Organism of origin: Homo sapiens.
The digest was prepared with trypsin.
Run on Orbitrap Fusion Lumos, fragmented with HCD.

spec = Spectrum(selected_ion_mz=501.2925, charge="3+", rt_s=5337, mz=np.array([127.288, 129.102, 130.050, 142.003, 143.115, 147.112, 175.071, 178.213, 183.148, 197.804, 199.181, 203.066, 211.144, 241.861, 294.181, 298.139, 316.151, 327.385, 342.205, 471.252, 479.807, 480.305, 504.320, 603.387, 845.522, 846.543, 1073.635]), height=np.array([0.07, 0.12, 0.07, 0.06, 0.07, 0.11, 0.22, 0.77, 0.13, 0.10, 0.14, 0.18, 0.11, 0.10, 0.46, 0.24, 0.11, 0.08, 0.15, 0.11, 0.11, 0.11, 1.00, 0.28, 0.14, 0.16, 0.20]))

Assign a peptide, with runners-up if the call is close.
DSILDIK[+114.0429]VPIFK
P(correct): 99%

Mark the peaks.
y1: 147.112
y2: 294.181
y4: 504.320
y5: 603.387
y6: 845.522
y7^2: 479.807
y8: 1073.635
b2: 203.066
b3: 316.151
y1-H2O: 129.102
b3-H2O: 298.139
a2: 175.071
int(PI-CO): 183.148
int(PI): 211.144
y7^2 isotope: 480.305

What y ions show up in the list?
y1, y2, y4, y5, y6, y7 and y8.

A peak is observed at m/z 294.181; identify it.
At m/z 294.181: y2, corresponding to the last 2 residues (FK), charge 1+.